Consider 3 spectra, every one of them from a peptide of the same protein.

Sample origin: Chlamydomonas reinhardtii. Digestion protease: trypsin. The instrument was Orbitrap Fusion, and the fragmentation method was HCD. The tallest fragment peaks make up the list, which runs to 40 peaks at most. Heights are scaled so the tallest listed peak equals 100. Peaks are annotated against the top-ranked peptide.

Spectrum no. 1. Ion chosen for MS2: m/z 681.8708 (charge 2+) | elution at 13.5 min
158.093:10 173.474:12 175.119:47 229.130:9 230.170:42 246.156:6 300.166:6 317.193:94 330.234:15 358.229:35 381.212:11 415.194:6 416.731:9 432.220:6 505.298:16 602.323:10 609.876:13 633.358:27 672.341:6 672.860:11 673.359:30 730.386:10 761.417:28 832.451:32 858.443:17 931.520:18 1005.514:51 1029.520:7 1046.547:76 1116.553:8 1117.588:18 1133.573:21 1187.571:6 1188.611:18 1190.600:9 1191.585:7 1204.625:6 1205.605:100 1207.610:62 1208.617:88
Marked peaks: 175.119: y1, 246.156: y2, 317.193: y3, 432.220: y4, 602.323: y6, 730.386: y7, 858.443: y8, 1005.514: y9, 358.229: b1, 505.298: b2, 633.358: b3, 761.417: b4, 832.451: b5, 931.520: b6, 1046.547: b7, 1117.588: b8, 1188.611: b9, 158.093: y1-NH3, 229.130: y2-NH3, 300.166: y3-NH3, 415.194: y4-NH3, 1029.520: b7-NH3, 330.234: a1, 672.860: parent-H2O++, 673.359: parent-NH3++, 230.170: tag ion
Potential peptides:
1. [+229.1629]-QFQQAVDAAR 99%

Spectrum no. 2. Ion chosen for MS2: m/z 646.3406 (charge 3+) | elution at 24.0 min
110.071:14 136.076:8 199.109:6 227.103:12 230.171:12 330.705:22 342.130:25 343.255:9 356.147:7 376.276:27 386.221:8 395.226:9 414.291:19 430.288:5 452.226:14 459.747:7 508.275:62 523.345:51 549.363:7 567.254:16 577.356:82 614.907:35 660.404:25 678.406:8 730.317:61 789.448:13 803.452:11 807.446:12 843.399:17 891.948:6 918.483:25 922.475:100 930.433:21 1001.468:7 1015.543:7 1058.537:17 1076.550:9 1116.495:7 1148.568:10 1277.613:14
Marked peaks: 376.276: y1, 523.345: y2, 660.404: y3, 330.705: y3++, 789.448: y4, 395.226: y4++, 918.483: y5, 459.747: y5++, 1015.543: y6, 508.275: y6++, 343.255: b1, 430.288: b2, 577.356: b3, 678.406: b4, 807.446: b5, 922.475: b6, 1148.568: b8, 1277.613: b9, 386.221: y4-H2O++, 549.363: a3, 199.109: internal PE-CO, 227.103: internal PE, 342.130: internal EDP, 356.147: internal PEE, 110.071: immonium H, 230.171: tag ion
Potential peptides:
1. [+229.1629]-ISFTEDPEEHFK[+229.1629] 99%

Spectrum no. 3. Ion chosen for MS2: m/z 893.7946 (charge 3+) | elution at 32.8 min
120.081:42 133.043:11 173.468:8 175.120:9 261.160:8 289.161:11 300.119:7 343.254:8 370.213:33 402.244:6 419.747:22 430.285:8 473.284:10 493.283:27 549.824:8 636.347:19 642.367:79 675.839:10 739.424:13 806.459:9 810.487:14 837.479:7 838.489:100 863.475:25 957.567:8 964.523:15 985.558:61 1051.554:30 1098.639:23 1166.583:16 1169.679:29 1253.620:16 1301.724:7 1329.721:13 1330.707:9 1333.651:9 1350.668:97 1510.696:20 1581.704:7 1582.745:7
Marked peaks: 175.120: y1, 289.161: y2, 402.244: y3, 473.284: y4, 636.347: y5, 806.459: y7, 863.475: y8, 964.523: y9, 1051.554: y10, 1166.583: y11, 1253.620: y12, 1350.668: y13, 675.839: y13++, 1510.696: y14, 343.254: b1, 430.285: b2, 642.367: b4, 739.424: b5, 838.489: b6, 985.558: b7, 1098.639: b8, 1169.679: b9, 1329.721: b10, 1333.651: y13-NH3, 957.567: a7, 261.160: internal FL, 300.119: internal SPD, 120.081: immonium F, 133.043: immonium C(cam)
Potential peptides:
1. [+229.1629]-ISPDPVFLAC[+57.0215]PSDSTGGIYAINR 99%

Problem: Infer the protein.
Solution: Clathrin heavy chain (CHLRE_02g101400v5, A0A2K3E2B8).